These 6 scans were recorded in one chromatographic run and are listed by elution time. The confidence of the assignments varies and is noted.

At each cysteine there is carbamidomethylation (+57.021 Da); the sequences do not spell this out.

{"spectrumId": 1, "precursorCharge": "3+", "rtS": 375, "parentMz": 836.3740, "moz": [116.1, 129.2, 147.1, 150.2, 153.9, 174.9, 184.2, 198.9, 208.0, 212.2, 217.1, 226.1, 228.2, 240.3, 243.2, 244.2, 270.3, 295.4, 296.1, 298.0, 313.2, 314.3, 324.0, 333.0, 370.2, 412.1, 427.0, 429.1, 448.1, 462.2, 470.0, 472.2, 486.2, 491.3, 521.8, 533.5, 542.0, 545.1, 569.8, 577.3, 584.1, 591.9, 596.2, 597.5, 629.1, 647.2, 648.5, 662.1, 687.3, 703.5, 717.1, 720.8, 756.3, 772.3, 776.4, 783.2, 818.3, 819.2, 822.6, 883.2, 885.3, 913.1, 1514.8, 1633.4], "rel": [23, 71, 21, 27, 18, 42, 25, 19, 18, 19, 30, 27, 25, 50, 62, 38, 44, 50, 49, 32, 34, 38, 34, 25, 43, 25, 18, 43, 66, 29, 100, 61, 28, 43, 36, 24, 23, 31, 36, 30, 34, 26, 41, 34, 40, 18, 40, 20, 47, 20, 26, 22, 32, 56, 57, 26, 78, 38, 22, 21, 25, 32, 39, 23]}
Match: no confident match

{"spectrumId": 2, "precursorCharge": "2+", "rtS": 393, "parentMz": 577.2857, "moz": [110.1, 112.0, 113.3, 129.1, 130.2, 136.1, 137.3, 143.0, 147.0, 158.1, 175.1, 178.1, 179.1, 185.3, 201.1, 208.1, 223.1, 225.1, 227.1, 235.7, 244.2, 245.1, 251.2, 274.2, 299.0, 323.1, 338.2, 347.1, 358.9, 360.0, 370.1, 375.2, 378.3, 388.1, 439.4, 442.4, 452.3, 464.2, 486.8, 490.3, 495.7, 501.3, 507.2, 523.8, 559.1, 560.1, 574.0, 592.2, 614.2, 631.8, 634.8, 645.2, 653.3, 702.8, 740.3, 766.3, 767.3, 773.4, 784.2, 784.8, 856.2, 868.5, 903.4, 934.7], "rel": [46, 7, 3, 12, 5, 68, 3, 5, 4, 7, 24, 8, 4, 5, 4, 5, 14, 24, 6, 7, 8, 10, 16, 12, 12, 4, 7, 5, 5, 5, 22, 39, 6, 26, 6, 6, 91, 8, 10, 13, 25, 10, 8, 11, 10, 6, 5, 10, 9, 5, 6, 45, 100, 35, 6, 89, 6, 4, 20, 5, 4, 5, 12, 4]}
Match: YSHLYDLSR, probability 98%
Theoretical neutral mass: 1152.5564 Da | Mass error: +0.4 ppm | Bond coverage: 7 of 8
Peak annotations: {"y(1) +R": 175.1, "y(3) +LS": 375.2, "y(4) +D": 490.3, "y(5) +Y": 653.3, "y(6) +L": 766.3, "y(7) +H": 903.4, "y(7)++": 452.3, "y(8)++ +S": 495.7, "b(2) +YS": 251.2, "b(3) +H": 388.1, "b(4) +L": 501.3, "y(1)-NH3": 158.1, "y(2)-H2O": 244.2, "y(2)-NH3": 245.1, "y(8)-H2O++": 486.8, "b(3)-H2O": 370.1, "a(2)": 223.1, "imm(H)": 110.1, "y(6) M+1": 767.3}

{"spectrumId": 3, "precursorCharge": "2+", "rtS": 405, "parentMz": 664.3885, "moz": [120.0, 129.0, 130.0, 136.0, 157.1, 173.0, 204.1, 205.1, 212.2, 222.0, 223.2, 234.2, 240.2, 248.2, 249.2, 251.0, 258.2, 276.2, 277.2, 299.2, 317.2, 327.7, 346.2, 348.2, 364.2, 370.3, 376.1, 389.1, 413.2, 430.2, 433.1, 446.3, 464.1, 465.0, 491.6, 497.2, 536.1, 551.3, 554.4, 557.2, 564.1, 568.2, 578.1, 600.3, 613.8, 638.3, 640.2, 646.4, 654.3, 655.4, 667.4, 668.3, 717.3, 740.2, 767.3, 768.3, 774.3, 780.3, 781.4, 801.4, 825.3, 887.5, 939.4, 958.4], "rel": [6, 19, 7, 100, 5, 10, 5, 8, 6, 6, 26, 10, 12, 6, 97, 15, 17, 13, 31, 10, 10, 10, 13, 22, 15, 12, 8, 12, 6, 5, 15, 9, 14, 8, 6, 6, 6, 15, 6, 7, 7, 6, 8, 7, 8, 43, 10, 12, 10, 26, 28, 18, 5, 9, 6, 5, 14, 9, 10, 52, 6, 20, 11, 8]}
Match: KQLAIGVNEVTR, probability 90%
Theoretical neutral mass: 1326.7619 Da | Mass error: +0.4 ppm | Bond coverage: 5 of 11
Peak annotations: {"y(2) +TR": 276.2, "y(6)": 717.3, "y(7) +G": 774.3, "y(8) +I": 887.5, "y(9) +A": 958.4, "b(3) +KQL": 370.3, "b(5) +AI": 554.4, "y(1)-H2O": 157.1, "y(2)-H2O": 258.2, "b(2)-NH3": 240.2, "parent-H2O++": 655.4}

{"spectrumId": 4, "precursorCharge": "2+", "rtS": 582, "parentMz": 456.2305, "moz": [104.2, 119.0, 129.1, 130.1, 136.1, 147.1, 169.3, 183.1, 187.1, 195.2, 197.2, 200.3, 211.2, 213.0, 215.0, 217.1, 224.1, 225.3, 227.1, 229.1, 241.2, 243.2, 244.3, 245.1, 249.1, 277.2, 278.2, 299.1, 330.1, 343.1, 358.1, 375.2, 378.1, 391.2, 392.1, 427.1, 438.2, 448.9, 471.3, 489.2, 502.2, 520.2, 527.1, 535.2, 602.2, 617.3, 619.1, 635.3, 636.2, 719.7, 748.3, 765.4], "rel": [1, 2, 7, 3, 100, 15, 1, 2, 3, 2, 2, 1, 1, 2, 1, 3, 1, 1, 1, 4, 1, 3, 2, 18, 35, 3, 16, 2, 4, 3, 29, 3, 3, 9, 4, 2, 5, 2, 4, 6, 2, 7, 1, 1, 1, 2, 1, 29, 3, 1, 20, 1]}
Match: YLDELMK, probability 95%
Theoretical neutral mass: 910.4470 Da | Mass error: -0.6 ppm | Bond coverage: 6 of 6
Peak annotations: {"y(1) +K": 147.1, "y(2) +M": 278.2, "y(3) +L": 391.2, "y(4) +E": 520.2, "y(5) +D": 635.3, "y(6) +L": 748.3, "b(2) +YL": 277.2, "b(3) +D": 392.1, "y(1)-H2O": 129.1, "y(5)-H2O": 617.3, "a(2)": 249.1, "y(5) M+1": 636.2}

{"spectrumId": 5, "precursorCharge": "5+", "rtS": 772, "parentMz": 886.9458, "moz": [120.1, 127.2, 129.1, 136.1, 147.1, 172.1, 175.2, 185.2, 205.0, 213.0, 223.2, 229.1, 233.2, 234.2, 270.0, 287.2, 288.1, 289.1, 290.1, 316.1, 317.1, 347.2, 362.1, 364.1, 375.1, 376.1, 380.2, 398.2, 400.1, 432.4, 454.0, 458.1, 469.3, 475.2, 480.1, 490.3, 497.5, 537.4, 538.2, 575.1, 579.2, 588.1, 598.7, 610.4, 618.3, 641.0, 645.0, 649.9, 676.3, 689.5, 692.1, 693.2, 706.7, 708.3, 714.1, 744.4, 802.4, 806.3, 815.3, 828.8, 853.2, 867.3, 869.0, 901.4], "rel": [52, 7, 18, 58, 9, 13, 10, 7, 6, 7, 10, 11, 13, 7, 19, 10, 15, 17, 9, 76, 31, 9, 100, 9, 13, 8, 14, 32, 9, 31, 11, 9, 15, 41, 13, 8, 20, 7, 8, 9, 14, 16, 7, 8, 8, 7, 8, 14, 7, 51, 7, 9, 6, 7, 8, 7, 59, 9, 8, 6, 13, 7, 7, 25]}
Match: unidentified

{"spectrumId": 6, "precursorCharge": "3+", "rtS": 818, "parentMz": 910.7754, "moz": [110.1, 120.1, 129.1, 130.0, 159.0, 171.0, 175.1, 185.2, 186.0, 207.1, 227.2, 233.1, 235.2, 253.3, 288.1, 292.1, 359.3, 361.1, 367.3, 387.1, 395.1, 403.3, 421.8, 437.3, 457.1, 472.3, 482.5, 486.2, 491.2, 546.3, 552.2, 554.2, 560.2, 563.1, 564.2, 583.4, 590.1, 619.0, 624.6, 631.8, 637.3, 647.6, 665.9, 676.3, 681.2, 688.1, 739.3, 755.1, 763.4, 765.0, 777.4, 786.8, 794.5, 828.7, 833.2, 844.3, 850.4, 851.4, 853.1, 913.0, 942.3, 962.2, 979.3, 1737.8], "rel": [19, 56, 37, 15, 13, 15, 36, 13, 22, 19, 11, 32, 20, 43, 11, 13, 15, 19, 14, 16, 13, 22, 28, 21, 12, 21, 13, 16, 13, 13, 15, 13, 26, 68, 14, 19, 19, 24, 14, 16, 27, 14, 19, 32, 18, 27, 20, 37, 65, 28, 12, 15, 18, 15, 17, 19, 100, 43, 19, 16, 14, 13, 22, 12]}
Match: none found

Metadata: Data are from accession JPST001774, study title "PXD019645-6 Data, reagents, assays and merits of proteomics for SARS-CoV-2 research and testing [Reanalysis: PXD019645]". The data also support Vero E6 genome annotation and spectral libraries for DIA and PRM assays of viral proteins. Protease: trypsin. The spectra were recorded on Orbitrap Fusion Lumos. Low-resolution MS/MS; allow 0.5 m/z on fragment masses.